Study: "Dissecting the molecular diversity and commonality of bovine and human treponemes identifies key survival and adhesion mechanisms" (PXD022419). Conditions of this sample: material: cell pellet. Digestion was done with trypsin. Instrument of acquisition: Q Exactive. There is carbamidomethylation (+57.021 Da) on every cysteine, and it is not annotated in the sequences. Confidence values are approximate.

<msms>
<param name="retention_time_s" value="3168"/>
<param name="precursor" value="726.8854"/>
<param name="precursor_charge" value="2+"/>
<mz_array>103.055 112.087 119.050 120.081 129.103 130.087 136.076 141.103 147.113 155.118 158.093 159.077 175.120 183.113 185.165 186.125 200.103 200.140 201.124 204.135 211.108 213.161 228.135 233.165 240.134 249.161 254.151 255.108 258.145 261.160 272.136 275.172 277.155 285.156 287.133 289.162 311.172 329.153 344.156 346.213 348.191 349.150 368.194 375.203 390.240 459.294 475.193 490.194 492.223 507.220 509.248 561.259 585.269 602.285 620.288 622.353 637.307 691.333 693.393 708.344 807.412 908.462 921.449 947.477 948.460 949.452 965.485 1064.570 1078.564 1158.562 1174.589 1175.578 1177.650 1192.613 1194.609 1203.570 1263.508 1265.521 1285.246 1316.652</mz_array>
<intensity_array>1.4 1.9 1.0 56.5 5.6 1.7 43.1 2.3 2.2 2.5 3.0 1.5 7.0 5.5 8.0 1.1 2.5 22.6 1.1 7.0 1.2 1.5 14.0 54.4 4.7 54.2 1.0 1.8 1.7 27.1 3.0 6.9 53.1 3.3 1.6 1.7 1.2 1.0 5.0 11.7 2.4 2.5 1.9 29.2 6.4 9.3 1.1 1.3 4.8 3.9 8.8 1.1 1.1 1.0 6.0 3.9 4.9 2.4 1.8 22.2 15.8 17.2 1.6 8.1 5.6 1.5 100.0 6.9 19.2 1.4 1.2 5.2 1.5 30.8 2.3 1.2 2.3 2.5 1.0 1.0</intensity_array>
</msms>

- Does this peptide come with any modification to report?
  The answer is no.

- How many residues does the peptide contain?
  Length: 13 residues.

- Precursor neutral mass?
  Result 1451.756 Da; calc: (m/z − 1.00728) × 2.

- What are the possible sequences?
  FINIGTVAQYGNR [99%]

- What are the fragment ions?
  - y1, 175.120
- y2, 289.162
- y4, 509.248
- y5, 637.307
- y6, 708.344
- y7, 807.412
- y8, 908.462
- y9, 965.485
- y10, 1078.564
- y11, 1192.613
- b2, 261.160
- b3, 375.203
- y1-NH3, 158.093
- y2-NH3, 272.136
- y4-NH3, 492.223
- y9-H2O, 947.477
- y9-NH3, 948.460
- y11-H2O, 1174.589
- y11-NH3, 1175.578
- a2, 233.165
- internal GT, 159.077
- internal TV-H2O, 183.113
- internal AQ, 200.103
- internal IN-CO, 200.140
- internal TV, 201.124
- internal IN, 228.135
- internal GTV-H2O, 240.134
- internal GTV, 258.145
- internal NIG, 285.156
- internal QYG, 349.150
- immonium R-NH3, 112.087
- immonium F, 120.081
- immonium Y, 136.076
Looks chimeric with: IYLVGTNAYIAAGK (2+), giving y1 147.113, y2 204.135, y3 275.172, b2 277.155, b3 390.240, y5 459.294, y7 693.393, y11 1064.570